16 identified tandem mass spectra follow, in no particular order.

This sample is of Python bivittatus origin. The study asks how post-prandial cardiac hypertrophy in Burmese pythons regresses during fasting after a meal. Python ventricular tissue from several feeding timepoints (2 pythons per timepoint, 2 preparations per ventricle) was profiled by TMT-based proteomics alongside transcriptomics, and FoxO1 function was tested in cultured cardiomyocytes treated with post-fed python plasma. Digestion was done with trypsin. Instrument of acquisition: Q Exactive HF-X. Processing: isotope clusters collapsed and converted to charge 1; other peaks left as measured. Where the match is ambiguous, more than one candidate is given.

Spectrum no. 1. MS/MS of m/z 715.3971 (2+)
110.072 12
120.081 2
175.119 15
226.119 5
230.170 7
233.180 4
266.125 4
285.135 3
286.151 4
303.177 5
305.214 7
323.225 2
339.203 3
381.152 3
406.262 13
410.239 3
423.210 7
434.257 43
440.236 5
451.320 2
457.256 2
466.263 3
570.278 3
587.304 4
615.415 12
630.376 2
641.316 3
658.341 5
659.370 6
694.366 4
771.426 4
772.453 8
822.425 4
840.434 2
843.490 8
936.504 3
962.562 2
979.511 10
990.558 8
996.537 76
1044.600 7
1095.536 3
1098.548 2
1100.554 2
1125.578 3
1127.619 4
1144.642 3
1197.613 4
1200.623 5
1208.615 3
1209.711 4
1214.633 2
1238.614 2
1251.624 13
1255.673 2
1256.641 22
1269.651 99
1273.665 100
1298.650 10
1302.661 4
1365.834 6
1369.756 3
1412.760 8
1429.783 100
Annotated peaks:
175.12: y1
303.18: y2
440.24: y3
587.30: y4
658.34: y5
771.43: y6
996.54: y8
434.26: b1
659.37: b3
772.45: b4
843.49: b5
990.56: b6
1127.62: b7
1255.67: b8
286.15: y2-NH3
423.21: y3-NH3
570.28: y4-NH3
641.32: y5-NH3
979.51: y8-NH3
406.26: a1
962.56: a6
1429.78: prec
339.20: internal PQL
410.24: internal PQLA
694.37: internal PQLAFH
110.07: imm(H)
120.08: imm(F)
305.21: whole tag
ID: (tmtpro)-EPQLAFHQR
Confidence: confident, 99%
Not ruled out: none close

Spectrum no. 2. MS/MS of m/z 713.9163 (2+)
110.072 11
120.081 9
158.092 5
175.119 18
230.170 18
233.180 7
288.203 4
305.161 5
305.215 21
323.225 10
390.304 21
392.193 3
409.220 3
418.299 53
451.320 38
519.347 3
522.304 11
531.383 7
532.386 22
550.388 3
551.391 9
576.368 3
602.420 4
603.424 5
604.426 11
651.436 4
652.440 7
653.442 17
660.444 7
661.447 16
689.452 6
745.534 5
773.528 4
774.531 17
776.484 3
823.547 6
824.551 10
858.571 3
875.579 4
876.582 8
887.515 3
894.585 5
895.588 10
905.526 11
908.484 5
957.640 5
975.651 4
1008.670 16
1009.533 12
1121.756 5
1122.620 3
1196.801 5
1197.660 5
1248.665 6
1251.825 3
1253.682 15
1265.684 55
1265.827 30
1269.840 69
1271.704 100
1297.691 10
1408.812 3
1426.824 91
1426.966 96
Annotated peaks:
175.12: y1
409.22: y3
522.30: y4
908.48: y8
1009.53: y9
418.30: b1
519.35: b2
576.37: b3
689.45: b4
776.48: b5
905.53: b6
158.09: y1-NH3
305.16: y2-NH3
392.19: y3-NH3
887.52: b6-H2O
390.30: a1
1426.82: prec
120.08: imm(F)
305.22: whole tag
ID: (tmtpro)-LTGLSEISFR
Confidence: confident, 99%
Not ruled out: none close

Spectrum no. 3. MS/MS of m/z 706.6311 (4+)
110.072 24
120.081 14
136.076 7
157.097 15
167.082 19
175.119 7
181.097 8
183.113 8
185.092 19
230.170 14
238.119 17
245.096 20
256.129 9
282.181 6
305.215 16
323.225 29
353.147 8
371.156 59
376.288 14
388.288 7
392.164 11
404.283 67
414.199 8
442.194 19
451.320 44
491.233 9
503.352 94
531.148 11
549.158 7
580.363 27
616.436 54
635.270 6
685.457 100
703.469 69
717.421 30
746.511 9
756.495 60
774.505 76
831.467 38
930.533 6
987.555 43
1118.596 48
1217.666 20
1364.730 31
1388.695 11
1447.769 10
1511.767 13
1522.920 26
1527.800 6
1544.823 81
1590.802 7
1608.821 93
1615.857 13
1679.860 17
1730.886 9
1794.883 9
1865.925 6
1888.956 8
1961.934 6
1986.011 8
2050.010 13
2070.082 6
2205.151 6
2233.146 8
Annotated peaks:
451.32: y1
580.36: y2
717.42: y3
831.47: y4
930.53: y5
987.56: y6
1118.60: y7
1217.67: y8
1364.73: y9
1511.77: y10
1608.82: y11
1679.86: y12
1794.88: y13
1865.93: y14
2050.01: y16
404.28: b1
503.35: b2
616.44: b3
703.47: b4
774.51: b5
1447.77: y10-CH4SO
1544.82: y11-CH4SO
1590.80: y11-H2O
1615.86: y12-CH4SO
1730.89: y13-CH4SO
1888.96: y15-CH4SO
1986.01: y16-CH4SO
685.46: b4-H2O
756.50: b5-H2O
376.29: a1
746.51: a5
157.10: internal GV
167.08: internal PS-H2O
185.09: internal PS
238.12: internal SAP-H2O
245.10: internal PM(ox)
256.13: internal SAP
371.16: internal PSAD
392.16: internal PM(ox)F
442.19: internal PSADA
491.23: internal PM(ox)FV
110.07: imm(H)
120.08: imm(F)
305.22: whole tag
ID: (tmtpro)-VVISAPSADAPM(ox)FVMGVNHEK(tmtpro)
Confidence: confident, 99%
Not ruled out: none close

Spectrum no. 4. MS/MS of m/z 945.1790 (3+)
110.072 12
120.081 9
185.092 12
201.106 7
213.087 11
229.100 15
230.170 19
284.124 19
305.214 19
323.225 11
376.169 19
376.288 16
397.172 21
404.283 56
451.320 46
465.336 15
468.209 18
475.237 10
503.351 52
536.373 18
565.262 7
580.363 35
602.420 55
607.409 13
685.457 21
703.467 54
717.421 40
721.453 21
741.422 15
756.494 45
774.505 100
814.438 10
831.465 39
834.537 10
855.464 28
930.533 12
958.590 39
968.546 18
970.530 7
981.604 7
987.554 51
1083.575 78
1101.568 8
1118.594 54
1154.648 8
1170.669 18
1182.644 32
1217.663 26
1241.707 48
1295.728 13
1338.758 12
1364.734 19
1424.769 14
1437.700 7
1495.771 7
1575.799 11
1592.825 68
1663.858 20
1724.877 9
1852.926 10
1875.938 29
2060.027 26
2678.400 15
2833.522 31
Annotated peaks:
451.32: y1
580.36: y2
717.42: y3
831.47: y4
930.53: y5
987.55: y6
1118.59: y7
1217.66: y8
1364.73: y9
1495.77: y10
1592.83: y11
1663.86: y12
1875.94: y14
2060.03: y16
404.28: b1
503.35: b2
602.42: b3
703.47: b4
774.51: b5
958.59: b7
1170.67: b9
1241.71: b10
1338.76: b11
814.44: y4-NH3
970.53: y6-NH3
1101.57: y7-NH3
1575.80: y11-NH3
685.46: b4-H2O
756.49: b5-H2O
376.29: a1
2833.52: prec
185.09: internal PS
201.11: internal PM-CO
213.09: internal PD
229.10: internal PM
284.12: internal PDA
376.17: internal PMF
397.17: internal PSPD
468.21: internal PSPDA
475.24: internal PMFV
565.26: internal PSPDAP
110.07: imm(H)
120.08: imm(F)
305.21: whole tag
ID: (tmtpro)-VVVTAPSPDAPMFVMGVNHEK(tmtpro)
Confidence: confident, 99%
Not ruled out: none close

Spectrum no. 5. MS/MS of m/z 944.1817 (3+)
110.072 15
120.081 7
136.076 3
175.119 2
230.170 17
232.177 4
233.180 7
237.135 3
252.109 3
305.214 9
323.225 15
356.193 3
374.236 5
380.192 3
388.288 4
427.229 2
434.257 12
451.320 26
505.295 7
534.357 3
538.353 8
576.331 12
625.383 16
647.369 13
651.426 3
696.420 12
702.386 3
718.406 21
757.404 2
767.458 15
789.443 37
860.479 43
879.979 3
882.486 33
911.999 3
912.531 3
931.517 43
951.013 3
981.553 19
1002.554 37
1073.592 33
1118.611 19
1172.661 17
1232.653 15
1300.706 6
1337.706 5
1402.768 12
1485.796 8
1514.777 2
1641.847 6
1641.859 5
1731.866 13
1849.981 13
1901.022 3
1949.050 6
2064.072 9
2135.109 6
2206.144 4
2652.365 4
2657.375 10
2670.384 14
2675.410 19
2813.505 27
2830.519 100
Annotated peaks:
451.32: y1
538.35: y2
625.38: y3
696.42: y4
767.46: y5
882.49: y6
981.55: y7
1118.61: y8
1232.65: y9
1402.77: y11
434.26: b1
505.30: b2
576.33: b3
647.37: b4
718.41: b5
789.44: b6
860.48: b7
931.52: b8
1002.55: b9
1073.59: b10
1172.66: b11
1485.80: b14
1849.98: b17
1949.05: b18
2064.07: b19
2135.11: b20
2206.14: b21
757.40: y12-NH3(2+)
1641.85: y13-NH3
2830.52: prec
237.14: internal HV
252.11: internal NH
356.19: internal VQQ
427.23: internal AVQQ
110.07: imm(H)
305.21: whole tag
ID: (tmtpro)-EAAAAAAAAAVQQGLNHVDAASSK(tmtpro)
Confidence: confident, 99%
Not ruled out: none close

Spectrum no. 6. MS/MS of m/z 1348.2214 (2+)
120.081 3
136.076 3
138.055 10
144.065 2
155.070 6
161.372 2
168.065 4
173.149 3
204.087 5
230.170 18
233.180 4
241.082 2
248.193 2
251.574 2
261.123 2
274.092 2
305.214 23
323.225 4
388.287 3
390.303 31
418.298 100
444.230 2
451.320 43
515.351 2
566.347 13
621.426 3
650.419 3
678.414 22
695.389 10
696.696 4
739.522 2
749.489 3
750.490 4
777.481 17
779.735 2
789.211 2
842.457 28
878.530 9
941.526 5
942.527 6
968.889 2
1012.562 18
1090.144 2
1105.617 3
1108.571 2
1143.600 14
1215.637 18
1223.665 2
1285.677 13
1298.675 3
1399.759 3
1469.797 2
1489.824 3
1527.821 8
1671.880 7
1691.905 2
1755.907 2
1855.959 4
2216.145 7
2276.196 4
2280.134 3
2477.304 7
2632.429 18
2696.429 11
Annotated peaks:
451.32: y1
566.35: y2
695.39: y3
842.46: y4
941.53: y5
1012.56: y6
1143.60: y7
1285.68: y9
1469.80: y11
418.30: b1
515.35: b2
678.41: b3
777.48: b4
878.53: b5
1105.62: b8-CH4SO
390.30: a1
650.42: a3
749.49: a4
261.12: internal PY
120.08: imm(F)
136.08: imm(Y)
305.21: whole tag
942.53: y5 13C
ID: (tmtpro)-LPYVTM(ox)GSGALAAMAVFEDK(tmtpro)
Confidence: confident, 99%
Not ruled out: none close

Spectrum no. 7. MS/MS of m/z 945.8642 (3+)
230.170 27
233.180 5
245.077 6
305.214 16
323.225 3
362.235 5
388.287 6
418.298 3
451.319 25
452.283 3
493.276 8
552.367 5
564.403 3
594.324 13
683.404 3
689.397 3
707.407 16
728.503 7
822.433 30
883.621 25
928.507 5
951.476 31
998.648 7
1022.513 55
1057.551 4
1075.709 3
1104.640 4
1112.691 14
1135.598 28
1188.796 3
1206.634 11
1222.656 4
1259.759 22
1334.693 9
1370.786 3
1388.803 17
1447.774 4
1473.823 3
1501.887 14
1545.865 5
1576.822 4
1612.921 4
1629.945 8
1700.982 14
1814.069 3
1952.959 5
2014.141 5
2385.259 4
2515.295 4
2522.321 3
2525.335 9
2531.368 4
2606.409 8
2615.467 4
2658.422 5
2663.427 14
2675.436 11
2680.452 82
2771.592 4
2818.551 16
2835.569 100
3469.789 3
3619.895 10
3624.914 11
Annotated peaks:
451.32: y1
883.62: y2
998.65: y3
1112.69: y4
1259.76: y5
1388.80: y6
1501.89: y7
1629.95: y8
1700.98: y9
1814.07: y10
2014.14: y12
362.24: b1
493.28: b2
594.32: b3
707.41: b4
822.43: b5
951.48: b6
1022.51: b7
1135.60: b8
1206.63: b9
1334.69: b10
1447.77: b11
1576.82: b12
1952.96: b15
2385.26: b16
1370.79: y6-H2O
1612.92: y8-NH3
689.40: b4-H2O
2835.57: prec
245.08: internal DE
305.21: whole tag
ID: (tmtpro)-GMTIDEALAQLEFNDK(tmtpro)K(tmtpro)
Confidence: confident, 99%
Not ruled out: none close

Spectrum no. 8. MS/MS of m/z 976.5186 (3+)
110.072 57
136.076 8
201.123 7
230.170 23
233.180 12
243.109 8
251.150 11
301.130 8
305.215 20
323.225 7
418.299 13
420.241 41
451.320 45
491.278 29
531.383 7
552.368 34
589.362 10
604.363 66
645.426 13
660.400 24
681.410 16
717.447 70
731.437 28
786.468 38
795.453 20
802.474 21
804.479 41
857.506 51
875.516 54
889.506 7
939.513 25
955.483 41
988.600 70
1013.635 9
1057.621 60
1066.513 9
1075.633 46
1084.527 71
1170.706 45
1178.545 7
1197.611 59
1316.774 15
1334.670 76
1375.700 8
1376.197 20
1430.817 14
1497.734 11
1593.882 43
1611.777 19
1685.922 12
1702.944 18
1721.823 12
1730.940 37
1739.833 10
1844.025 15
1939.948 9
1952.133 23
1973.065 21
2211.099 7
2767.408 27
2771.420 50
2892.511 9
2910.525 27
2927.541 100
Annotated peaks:
451.32: y1
552.37: y2
681.41: y3
795.45: y4
955.48: y5
1084.53: y6
1197.61: y7
1334.67: y8
1497.73: y9
1611.78: y10
1739.83: y11
1939.95: y13
2211.10: y16
420.24: b1
491.28: b2
604.36: b3
717.45: b4
804.48: b5
875.52: b6
988.60: b7
1075.63: b8
1316.77: b10
1430.82: b11
1593.88: b12
1730.94: b13
1844.03: b14
1973.07: b15
1066.51: y6-H2O
1721.82: y11-H2O
786.47: b5-H2O
857.51: b6-H2O
1057.62: b8-H2O
1170.71: b9-H2O
1702.94: a13
2927.54: prec
201.12: internal IS
243.11: internal QN
251.15: internal HL
301.13: internal YH
110.07: imm(H)
136.08: imm(Y)
305.22: whole tag
ID: (tmtpro)-DALISALSIQNYHLEC(cam)NETK(tmtpro)
Confidence: confident, 99%
Not ruled out: none close

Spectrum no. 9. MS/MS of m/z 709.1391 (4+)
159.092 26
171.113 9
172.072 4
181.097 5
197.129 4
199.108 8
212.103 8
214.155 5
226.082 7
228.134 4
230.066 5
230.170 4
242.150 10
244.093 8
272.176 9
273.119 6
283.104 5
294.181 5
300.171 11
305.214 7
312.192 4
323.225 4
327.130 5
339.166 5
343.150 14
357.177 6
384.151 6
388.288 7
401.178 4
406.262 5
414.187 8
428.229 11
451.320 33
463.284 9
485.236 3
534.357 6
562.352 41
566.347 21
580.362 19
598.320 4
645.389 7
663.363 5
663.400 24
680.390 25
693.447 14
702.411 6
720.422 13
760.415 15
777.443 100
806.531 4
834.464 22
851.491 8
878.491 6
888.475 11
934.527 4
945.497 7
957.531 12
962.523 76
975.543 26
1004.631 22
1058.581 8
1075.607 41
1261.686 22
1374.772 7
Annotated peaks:
451.32: y1
566.35: y2
680.39: y3
777.44: y4
878.49: y5
975.54: y6
406.26: b1
463.28: b2
562.35: b3
663.40: b4
720.42: b5
834.46: b6
962.52: b7
1075.61: b8
1261.69: b9
1374.77: b10
663.36: y3-NH3
760.42: y4-NH3
957.53: y6-H2O
645.39: b4-H2O
702.41: b5-H2O
945.50: b7-NH3
1058.58: b8-NH3
534.36: a3
934.53: a7
171.11: internal PT-CO
172.07: internal GN
181.10: internal PT-H2O
199.11: internal PT
212.10: internal PN
214.16: internal QI-CO
226.08: internal NE-H2O
228.13: internal IN
242.15: internal QI
244.09: internal NE
272.18: internal IW-CO
273.12: internal TGN
300.17: internal IW
327.13: internal PND
339.17: internal INE-H2O
357.18: internal INE
401.18: internal TGNQ
428.23: internal QIW
485.24: internal QINE
159.09: imm(W)
305.21: whole tag
ID: (tmtpro)-TGVTGNQIWLQINEPTPNDK(tmtpro)
Confidence: confident, 99%
Not ruled out: none close

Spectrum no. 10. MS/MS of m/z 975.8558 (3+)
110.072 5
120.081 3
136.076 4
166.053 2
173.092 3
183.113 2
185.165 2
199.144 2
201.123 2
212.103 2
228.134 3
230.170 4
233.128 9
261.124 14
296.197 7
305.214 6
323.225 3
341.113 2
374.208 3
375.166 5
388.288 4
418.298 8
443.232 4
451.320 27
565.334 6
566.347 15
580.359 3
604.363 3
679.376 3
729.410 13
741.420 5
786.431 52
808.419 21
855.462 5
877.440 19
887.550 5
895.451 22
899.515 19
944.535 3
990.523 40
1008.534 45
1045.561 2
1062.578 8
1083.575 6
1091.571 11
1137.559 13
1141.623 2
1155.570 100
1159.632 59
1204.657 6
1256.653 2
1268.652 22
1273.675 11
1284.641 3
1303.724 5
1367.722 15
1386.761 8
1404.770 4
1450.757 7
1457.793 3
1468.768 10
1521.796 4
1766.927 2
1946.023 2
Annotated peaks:
451.32: y1
566.35: y2
729.41: y3
786.43: y4
899.52: y5
1062.58: y6
1159.63: y7
1273.68: y8
1386.76: y9
1457.79: y10
418.30: b1
565.33: b2
679.38: b3
808.42: b4
895.45: b5
1008.53: b6
1155.57: b7
1268.65: b8
1367.72: b9
1468.77: b10
1766.93: b13
1045.56: y6-NH3
1141.62: y7-H2O
1256.65: y8-NH3
877.44: b5-H2O
944.54: b6-CH4SO
990.52: b6-H2O
1091.57: b7-CH4SO
1137.56: b7-H2O
1204.66: b8-CH4SO
1303.72: b9-CH4SO
1404.77: b10-CH4SO
1450.76: b10-H2O
1521.80: b11-H2O
173.09: internal TA
183.11: internal SL-H2O
201.12: internal SL
212.10: internal NP
228.13: internal LN
233.13: internal LM(ox)-CO
261.12: internal LM(ox)
374.21: internal LM(ox)L
375.17: internal NPY
136.08: imm(Y)
305.21: whole tag
ID: (tmtpro)-LM(ox)NESLM(ox)LVTALNPYIGYDK(tmtpro)
Confidence: confident, 99%
Not ruled out: none close

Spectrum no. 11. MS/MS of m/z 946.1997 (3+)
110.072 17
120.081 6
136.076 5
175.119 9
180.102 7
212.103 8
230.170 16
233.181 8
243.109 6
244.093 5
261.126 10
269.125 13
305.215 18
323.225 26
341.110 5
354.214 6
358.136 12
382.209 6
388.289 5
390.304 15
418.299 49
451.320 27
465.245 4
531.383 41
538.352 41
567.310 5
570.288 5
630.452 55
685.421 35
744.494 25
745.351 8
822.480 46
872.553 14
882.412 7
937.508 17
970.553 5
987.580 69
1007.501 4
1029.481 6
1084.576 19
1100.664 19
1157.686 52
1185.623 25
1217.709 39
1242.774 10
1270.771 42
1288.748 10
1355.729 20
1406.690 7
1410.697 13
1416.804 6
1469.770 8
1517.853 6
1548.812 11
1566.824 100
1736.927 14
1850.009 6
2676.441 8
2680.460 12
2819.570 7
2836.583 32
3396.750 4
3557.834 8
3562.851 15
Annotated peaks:
451.32: y1
538.35: y2
685.42: y3
822.48: y4
937.51: y5
1084.58: y6
1185.62: y7
1355.73: y9
1469.77: y10
1566.82: y11
1736.93: y13
1850.01: y14
418.30: b1
531.38: b2
630.45: b3
744.49: b4
872.55: b5
987.58: b6
1100.66: b7
1157.69: b8
1270.77: b9
1548.81: y11-H2O
970.55: b6-NH3
390.30: a1
1242.77: a9
2836.58: prec
212.10: internal PN
243.11: internal NQ
244.09: internal QD
269.13: internal PNG
358.14: internal NQD
382.21: internal GLPN
110.07: imm(H)
120.08: imm(F)
305.22: whole tag
ID: (tmtpro)-ILVNQDIGLPNGLTFDHFSK(tmtpro)
Confidence: confident, 99%
Not ruled out: none close

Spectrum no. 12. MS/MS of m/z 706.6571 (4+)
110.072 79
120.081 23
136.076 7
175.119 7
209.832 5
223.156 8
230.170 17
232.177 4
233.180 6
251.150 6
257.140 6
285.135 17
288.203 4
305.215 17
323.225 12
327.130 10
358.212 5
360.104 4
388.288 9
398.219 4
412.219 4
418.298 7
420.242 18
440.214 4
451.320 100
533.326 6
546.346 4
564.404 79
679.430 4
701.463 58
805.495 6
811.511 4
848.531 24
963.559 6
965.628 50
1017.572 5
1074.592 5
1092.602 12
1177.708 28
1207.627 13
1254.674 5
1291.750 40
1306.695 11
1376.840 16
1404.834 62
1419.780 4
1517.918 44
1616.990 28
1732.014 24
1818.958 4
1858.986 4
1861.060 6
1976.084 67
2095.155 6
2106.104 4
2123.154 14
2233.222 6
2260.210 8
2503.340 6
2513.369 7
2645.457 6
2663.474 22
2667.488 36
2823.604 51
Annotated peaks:
451.32: y1
564.40: y2
701.46: y3
848.53: y4
963.56: y5
1092.60: y6
1207.63: y7
1306.70: y8
1419.78: y9
1858.99: y13
420.24: b1
533.33: b2
965.63: b3
1177.71: b5
1291.75: b6
1404.83: b7
1517.92: b8
1616.99: b9
1732.01: b10
1861.06: b11
1976.08: b12
2123.15: b13
2260.21: b14
1074.59: y6-H2O
1376.84: a7
2095.16: a13
2823.60: prec
223.16: internal HI-CO
251.15: internal HI
257.14: internal FH-CO
285.14: internal FH
327.13: internal PDN
360.10: internal DED
398.22: internal FHI
440.21: internal PDNI
110.07: imm(H)
120.08: imm(F)
305.22: whole tag
ID: (tmtpro)-DLK(tmtpro)PDNILVDEDFHIK(tmtpro)
Confidence: confident, 99%
Not ruled out: none close

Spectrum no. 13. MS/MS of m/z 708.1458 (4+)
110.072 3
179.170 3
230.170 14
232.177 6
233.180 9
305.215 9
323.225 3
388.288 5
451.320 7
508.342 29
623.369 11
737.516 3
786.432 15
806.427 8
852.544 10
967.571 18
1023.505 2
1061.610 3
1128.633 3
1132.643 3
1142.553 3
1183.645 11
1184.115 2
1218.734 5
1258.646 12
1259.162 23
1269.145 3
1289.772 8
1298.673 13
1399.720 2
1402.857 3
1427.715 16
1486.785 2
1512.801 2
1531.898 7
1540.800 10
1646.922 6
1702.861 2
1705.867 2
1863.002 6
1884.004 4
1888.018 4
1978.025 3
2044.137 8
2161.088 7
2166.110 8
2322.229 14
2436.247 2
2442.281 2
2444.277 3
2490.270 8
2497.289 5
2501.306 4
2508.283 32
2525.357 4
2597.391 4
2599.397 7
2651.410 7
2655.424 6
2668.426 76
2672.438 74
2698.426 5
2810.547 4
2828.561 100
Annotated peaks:
451.32: y1
508.34: y2
623.37: y3
786.43: y4
1218.73: y5
1289.77: y6
1402.86: y7
1531.90: y8
1646.92: y9
1863.00: y11
1978.03: y12
737.52: b1
852.54: b2
967.57: b3
1183.65: b5
1298.67: b6
1427.72: b7
1540.80: b8
806.43: b9(2+)
2044.14: b10
2322.23: b12
1399.72: a7
1512.80: a8
305.22: whole tag
ID: (tmtpro)-K(tmtpro)DDTDDEIAK(tmtpro)YDGK(tmtpro)
Confidence: confident, 99%
Not ruled out: none close

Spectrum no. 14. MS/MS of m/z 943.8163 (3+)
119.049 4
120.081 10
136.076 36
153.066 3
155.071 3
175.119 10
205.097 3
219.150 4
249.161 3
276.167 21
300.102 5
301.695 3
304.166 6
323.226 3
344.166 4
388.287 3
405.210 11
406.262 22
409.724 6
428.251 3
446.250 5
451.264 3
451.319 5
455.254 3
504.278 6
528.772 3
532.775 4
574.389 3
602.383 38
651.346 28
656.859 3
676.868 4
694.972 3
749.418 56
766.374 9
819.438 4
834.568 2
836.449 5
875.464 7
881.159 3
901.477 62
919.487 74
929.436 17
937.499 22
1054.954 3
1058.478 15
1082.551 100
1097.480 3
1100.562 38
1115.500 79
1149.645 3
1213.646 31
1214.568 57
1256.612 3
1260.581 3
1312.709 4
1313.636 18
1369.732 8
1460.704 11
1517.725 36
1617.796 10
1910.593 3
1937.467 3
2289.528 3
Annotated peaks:
175.12: y1
276.17: y2
405.21: y3
504.28: y4
651.35: y5
766.37: y6
929.44: y7
1058.48: y8
1115.50: y9
1214.57: y10
1313.64: y11
1460.70: y12
1517.73: y13
406.26: b1
602.38: b3
749.42: b4
836.45: b5
937.50: b6
1100.56: b7
1213.65: b8
1312.71: b9
1369.73: b10
1097.48: y9-H2O
919.49: b6-H2O
1082.55: b7-H2O
1149.65: b8-CH4SO
574.39: a3
205.10: internal GF
304.17: internal VGF
344.17: internal PVM(ox)
120.08: imm(F)
136.08: imm(Y)
ID: (tmtpro)-TPVM(ox)STYLVGFVVGEYDFVETR
Confidence: confident, 99%
Not ruled out: none close

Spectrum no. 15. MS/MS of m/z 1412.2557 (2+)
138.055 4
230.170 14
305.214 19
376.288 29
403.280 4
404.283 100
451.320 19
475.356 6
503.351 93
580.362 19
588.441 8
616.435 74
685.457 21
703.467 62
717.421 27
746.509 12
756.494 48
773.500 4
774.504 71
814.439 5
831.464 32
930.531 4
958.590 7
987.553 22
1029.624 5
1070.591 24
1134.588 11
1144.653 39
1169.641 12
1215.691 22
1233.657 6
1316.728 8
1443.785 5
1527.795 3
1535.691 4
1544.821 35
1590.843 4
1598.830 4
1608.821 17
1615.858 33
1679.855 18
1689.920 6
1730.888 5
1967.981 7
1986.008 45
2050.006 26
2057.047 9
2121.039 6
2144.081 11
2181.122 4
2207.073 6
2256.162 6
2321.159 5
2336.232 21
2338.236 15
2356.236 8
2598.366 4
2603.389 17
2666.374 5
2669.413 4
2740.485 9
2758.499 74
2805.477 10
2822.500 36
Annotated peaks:
451.32: y1
580.36: y2
717.42: y3
831.46: y4
930.53: y5
987.55: y6
1134.59: y7
1233.66: y8
1608.82: y11
1679.86: y12
2050.01: y16
2121.04: y17
2321.16: y19
404.28: b1
503.35: b2
616.44: b3
703.47: b4
774.50: b5
958.59: b7
1029.62: b8
1144.65: b9
1215.69: b10
1443.79: b12
1590.84: b13
1689.92: b14
814.44: y4-NH3
1070.59: y7-CH4SO
1316.73: y9-CH4SO
1544.82: y11-CH4SO
1615.86: y12-CH4SO
1730.89: y13-CH4SO
1986.01: y16-CH4SO
2057.05: y17-CH4SO
2144.08: y18-CH4SO
2356.24: y20-CH4SO
685.46: b4-H2O
756.49: b5-H2O
376.29: a1
475.36: a2
588.44: a3
746.51: a5
305.21: whole tag
ID: (tmtpro)-VVISAPSADAPMFVM(ox)GVNHEK(tmtpro)
Confidence: confident, 99%
Not ruled out: none close

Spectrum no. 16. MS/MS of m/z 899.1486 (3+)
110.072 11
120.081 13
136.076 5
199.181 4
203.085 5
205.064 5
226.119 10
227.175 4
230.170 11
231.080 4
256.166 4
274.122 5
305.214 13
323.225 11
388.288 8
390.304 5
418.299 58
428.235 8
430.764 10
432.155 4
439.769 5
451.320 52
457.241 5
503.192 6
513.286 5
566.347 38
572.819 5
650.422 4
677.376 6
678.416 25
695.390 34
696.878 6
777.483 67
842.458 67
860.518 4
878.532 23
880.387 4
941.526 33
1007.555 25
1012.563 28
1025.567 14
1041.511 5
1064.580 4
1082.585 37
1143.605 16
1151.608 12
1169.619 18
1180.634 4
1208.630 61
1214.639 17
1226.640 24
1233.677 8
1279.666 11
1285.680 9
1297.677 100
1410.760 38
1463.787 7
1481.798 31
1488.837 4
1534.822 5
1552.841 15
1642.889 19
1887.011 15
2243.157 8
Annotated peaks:
451.32: y1
566.35: y2
695.39: y3
842.46: y4
941.53: y5
1012.56: y6
1143.61: y7
1214.64: y8
1285.68: y9
418.30: b1
678.42: b3
777.48: b4
878.53: b5
1025.57: b6
1082.59: b7
1169.62: b8
1226.64: b9
1297.68: b10
1410.76: b11
1481.80: b12
1552.84: b13
677.38: y3-H2O
860.52: b5-H2O
1007.56: b6-H2O
1064.58: b7-H2O
1151.61: b8-H2O
1208.63: b9-H2O
1233.68: b10-CH4SO
1279.67: b10-H2O
1463.79: b12-H2O
1488.84: b13-CH4SO
1534.82: b13-H2O
390.30: a1
650.42: a3
203.09: internal AM
205.06: internal M(ox)G
256.17: internal ALA
274.12: internal AAM
120.08: imm(F)
136.08: imm(Y)
305.21: whole tag
ID: (tmtpro)-LPYVTM(ox)GSGALAAMAVFEDK(tmtpro)
Confidence: confident, 99%
Not ruled out: none close